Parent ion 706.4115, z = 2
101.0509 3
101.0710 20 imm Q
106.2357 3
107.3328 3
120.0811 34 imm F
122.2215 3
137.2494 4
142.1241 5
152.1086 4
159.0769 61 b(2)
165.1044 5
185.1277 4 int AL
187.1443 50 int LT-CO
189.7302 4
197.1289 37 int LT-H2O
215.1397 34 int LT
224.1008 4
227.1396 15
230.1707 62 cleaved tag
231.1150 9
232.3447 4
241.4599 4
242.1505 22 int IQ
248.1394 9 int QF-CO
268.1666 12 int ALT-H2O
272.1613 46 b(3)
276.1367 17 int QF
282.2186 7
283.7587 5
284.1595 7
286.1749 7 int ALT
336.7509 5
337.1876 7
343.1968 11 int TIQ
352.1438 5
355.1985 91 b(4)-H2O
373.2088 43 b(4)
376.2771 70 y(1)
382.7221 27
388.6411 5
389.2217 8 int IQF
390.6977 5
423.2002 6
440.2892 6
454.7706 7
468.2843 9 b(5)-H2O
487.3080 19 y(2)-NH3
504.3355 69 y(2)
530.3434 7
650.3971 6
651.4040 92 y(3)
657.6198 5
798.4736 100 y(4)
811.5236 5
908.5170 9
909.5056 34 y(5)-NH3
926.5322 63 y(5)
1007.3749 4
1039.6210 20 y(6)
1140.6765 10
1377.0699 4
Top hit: SALTIQFFQK[TMT6plex]
How sure: 99%
Modified residues: a TMT 6/10/11-plex tag on K10; Molecular formula: C64[13C]4H107N14[15N]O17; Monoisotopic mass: 1410.8074 Da; Precursor mass error: +0.7 ppm; Backbone bonds with an ion: 8 of 9; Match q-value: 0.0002; Protein match: Ras-related protein M-Ras (Mras, O08989); Protein positions: 27-36; Organism: Mus musculus; Residues the ladder does not order: S1-A2

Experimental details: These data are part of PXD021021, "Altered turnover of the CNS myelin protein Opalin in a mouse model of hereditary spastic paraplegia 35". The biological source of the sample is Mus musculus. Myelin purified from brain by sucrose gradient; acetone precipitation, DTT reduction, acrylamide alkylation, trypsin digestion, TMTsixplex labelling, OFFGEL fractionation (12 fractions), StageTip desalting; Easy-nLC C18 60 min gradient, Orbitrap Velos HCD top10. Recorded for this sample: material: brain myelin; mixed conditions: wild type and FA2H knockout at 6, 13 and 17 months. Enzyme used for proteolysis: trypsin. The instrument used was LTQ Orbitrap Velos. Fragments with a clear isotope pattern were recalculated as singly charged ions.